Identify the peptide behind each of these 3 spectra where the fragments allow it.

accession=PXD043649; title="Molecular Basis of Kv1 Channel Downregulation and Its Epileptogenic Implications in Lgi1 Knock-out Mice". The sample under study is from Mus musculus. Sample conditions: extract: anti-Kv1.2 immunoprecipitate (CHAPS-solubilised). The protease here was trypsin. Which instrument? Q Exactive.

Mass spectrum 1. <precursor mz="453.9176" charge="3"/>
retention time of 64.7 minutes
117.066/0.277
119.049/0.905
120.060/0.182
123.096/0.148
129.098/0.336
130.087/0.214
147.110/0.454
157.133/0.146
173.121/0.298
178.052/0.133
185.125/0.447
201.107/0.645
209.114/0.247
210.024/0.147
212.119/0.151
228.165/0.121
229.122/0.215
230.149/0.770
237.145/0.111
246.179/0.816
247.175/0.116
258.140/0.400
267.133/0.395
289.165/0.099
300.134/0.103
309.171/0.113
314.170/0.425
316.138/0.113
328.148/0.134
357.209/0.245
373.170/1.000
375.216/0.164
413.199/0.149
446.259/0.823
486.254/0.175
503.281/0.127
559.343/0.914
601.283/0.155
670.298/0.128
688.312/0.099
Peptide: [Carbamidomethyl]-SLDLDSIIAEVK [70%]; else anything else [30%]
Ions assigned: a1 (117.066), y1-NH3 (130.087), y1 (147.110), a2 (230.149), y2 (246.179), internal IAE (314.170), y3-H2O (357.209), b3 (373.170), y4 (446.259), b4 (486.254), y5 (559.343), b5 (601.283), b6-H2O (670.298), b6 (688.312)

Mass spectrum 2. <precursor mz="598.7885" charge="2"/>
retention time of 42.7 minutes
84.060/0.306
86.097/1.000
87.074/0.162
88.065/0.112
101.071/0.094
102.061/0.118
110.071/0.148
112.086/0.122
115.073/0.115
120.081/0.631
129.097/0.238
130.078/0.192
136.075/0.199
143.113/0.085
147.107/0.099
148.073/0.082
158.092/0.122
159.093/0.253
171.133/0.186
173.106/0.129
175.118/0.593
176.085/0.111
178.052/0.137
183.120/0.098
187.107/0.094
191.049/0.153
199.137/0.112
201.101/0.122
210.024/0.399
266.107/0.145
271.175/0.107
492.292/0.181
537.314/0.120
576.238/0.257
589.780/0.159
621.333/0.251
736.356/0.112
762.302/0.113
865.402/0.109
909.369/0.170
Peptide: [Formyl]-FREDEGFLR [70%]; else anything else [30%]
Ions assigned: L/I immonium (86.097), R-NH3 immonium (112.086), F immonium (120.081), a1 (148.073), y1-NH3 (158.092), y1 (175.118), y2-NH3 (271.175), y4 (492.292), b4 (576.238), precursor-H2O(2+) (589.780), y5 (621.333), y6 (736.356), b6 (762.302), y7 (865.402), b7 (909.369)

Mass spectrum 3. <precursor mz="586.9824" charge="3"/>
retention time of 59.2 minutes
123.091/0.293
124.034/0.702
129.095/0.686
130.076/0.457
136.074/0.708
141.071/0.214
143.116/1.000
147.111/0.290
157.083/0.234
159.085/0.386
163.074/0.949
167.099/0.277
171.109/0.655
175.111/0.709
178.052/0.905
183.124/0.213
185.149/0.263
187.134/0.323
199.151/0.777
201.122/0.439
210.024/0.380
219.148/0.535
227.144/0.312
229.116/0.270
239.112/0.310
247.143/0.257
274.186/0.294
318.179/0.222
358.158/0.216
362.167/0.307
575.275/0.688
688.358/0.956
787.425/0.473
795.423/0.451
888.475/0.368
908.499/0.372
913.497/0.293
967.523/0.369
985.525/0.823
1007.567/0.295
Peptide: AVFVDLEPTVID[Carbamidomethyl]EVR [40%]; else AVFVDLEPTVIDE[Carbamidomethyl]VR [35%]; else anything else [25%]
The site of the modification is ambiguous.
Ions assigned, assuming the first: a2 (143.116), b2 (171.109), y2 (274.186), b3 (318.179), internal DLE (358.158), internal FVD (362.167), y4 (575.275), y5 (688.358), y6 (787.425), y7 (888.475), y8-H2O (967.523), y8 (985.525)